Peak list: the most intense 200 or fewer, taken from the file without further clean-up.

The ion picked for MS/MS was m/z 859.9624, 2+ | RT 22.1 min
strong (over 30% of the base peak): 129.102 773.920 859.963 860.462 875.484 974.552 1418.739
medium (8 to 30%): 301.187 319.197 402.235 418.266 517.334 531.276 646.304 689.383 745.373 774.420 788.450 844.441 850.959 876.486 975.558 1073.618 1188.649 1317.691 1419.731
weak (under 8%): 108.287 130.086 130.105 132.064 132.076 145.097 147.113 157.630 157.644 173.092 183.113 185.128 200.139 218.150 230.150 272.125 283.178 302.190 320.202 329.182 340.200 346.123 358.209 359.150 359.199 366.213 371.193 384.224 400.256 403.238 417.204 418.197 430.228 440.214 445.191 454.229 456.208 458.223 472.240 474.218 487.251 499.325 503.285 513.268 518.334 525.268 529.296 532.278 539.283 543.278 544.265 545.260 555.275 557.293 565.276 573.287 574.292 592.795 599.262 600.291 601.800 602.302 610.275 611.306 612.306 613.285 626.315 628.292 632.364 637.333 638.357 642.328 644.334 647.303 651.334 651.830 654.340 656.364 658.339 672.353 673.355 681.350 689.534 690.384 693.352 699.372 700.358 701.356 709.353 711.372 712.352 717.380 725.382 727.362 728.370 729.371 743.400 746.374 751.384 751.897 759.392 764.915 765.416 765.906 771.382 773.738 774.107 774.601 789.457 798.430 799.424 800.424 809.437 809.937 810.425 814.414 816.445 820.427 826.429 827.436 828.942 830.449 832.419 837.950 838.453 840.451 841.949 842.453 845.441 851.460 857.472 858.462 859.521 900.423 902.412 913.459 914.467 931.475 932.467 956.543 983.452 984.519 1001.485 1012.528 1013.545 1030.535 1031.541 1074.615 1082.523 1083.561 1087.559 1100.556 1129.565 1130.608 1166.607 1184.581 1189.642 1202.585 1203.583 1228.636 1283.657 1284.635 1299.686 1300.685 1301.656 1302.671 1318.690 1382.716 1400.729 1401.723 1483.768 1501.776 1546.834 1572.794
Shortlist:
1. TAKTEDVVSVGDVVTAK: 99%
Mods: none | Molecular formula: C73H127N19O28 | Calculated monoisotopic mass: 1717.9098 Da | Source protein: Polyribonucleotide nucleotidyltransferase (pnp, B2UNA9) | Position in protein: 665-681 | Precursor neutral mass: 1717.910 Da
Assigned peaks: 129.102 y1-H2O; 130.086 y1-NH3; 130.105 y1-H2O 13C; 145.097 a2; 147.113 y1; 173.092 b2; 200.139 y2-H2O; 218.150 y2; 230.150 internal KT; 272.125 internal VGD; 283.178 b3-H2O; 301.187 b3; 302.190 b3 13C; 319.197 y3; 320.202 y3 13C; 346.123 internal TED; 371.193 internal VGDV; 384.224 b4-H2O; 400.256 y4-H2O; 402.235 b4; 403.238 b4 13C; 418.266 y4; 430.228 internal AKTE; 445.191 internal TEDV; 474.218 internal KTED; 499.325 y5-H2O; 503.285 a5; 513.268 b5-H2O; 517.334 y5; 518.334 y5 13C; 531.276 b5; 532.278 b5 13C; 592.795 b12-H2O²⁺; 601.800 b12²⁺; 602.302 b12²⁺ 13C; 628.292 b6-H2O; 632.364 y6; 642.328 b13-H2O²⁺; 646.304 b6; 647.303 b6 13C; 651.334 b13²⁺; 651.830 b13²⁺ 13C; 672.353 y7-NH3; 673.355 y7-NH3 13C; 689.383 y7; 690.384 y7 13C; 701.356 y14-NH3²⁺; 717.380 a7; 727.362 b7-H2O; 728.370 b7-H2O 13C; 729.371 b7-H2O 13C2; 745.373 b7; 746.374 b7 13C; 751.384 b15²⁺; 764.915 y15-H2O²⁺; 765.416 y15-H2O²⁺ 13C; 773.920 y15²⁺; 774.420 y15²⁺ 13C; 788.450 y8; 789.457 y8 13C; 809.437 y16²⁺; 809.937 y16²⁺ 13C; 816.445 a8; 826.429 b8-H2O; 827.436 b8-H2O 13C; 844.441 b8; 845.441 b8 13C; 850.959 parent-H2O²⁺; 851.460 parent-H2O²⁺ 13C; 857.472 y9-H2O; 859.963 parent²⁺; 860.462 parent²⁺ 13C; 875.484 y9; 876.486 y9 13C; 913.459 b9-H2O; 914.467 b9-H2O 13C; 931.475 b9; 956.543 y10-H2O; 974.552 y10; 975.558 y10 13C; 1012.528 b10-H2O; 1030.535 b10; 1031.541 b10 13C; 1073.618 y11; 1074.615 y11 13C; 1087.559 b11; 1184.581 b12-H2O; 1188.649 y12; 1189.642 y12 13C; 1202.585 b12; 1203.583 b12 13C; 1283.657 b13-H2O; 1284.635 b13-NH3; 1299.686 y13-H2O; 1300.685 y13-H2O 13C; 1301.656 b13; 1317.691 y13; 1318.690 y13 13C; 1382.716 b14-H2O; 1400.729 b14; 1401.723 b14 13C; 1418.739 y14; 1419.731 y14 13C; 1483.768 b15-H2O; 1501.776 b15; 1546.834 y15

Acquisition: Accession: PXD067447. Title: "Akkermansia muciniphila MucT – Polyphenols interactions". The origin of the sample is Akkermansia muciniphila ATCC BAA-835. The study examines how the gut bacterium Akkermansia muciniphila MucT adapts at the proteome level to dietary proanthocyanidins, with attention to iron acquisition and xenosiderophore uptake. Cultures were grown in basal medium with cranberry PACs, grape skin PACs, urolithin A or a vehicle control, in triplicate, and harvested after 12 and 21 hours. Sample conditions: strain: MucT (ATCC BAA-835); material: cells; medium: basal medium; treatment: vehicle control; time: 12 h. The protease here was trypsin. The instrument in this experiment was Orbitrap Exploris 480; ions were fragmented by HCD.